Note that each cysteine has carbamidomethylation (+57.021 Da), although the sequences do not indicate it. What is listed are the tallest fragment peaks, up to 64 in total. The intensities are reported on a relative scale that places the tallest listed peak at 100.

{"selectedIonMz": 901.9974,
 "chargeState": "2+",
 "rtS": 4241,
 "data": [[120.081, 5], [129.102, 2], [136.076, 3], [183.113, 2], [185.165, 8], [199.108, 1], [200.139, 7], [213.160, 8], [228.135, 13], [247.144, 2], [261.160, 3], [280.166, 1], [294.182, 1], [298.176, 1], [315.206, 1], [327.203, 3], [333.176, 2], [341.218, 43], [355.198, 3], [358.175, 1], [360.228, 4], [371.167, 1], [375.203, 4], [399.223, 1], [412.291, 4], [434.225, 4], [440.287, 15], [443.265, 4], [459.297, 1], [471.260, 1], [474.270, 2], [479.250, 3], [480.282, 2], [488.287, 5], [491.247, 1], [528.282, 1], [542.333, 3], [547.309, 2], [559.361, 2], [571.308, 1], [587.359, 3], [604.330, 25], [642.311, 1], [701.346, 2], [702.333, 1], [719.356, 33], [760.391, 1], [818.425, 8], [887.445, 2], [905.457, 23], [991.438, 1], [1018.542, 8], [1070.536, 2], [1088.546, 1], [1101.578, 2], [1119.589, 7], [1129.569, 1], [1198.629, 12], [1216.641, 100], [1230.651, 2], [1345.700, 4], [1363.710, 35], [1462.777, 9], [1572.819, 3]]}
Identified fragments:
y3 333.176
y4 434.225
y5 547.309
y6 604.330
y7 719.356
y8 818.425
y9 905.457
y10 1018.542
y11 1119.589
y12 1216.641
y13 1363.710
y14 1462.777
b2 213.160
b3 341.218
b4 440.287
b5 587.359
y1-H2O 129.102
y7-H2O 701.346
y7-NH3 702.333
y9-H2O 887.445
y11-H2O 1101.578
y12-H2O 1198.629
y13-H2O 1345.700
y15-H2O 1572.819
a2 185.165
a4 412.291
a5 559.361
internal PT 199.108
internal VQ-CO 200.139
internal VQ 228.135
internal VF 247.144
internal VQV 327.203
internal QVF 375.203
internal PTIS 399.223
internal VQVF 474.270
immonium F 120.081
Possible peptides:
1. LVQVFPTISVDGLTGEK	confident, 99%
Modifications: none
Molecular formula: C82H135N19O26
Explained intensity: 88%
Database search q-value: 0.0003

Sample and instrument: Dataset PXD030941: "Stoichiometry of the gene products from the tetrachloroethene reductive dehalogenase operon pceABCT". Cleaved with trypsin. Instrument = Orbitrap Exploris 480.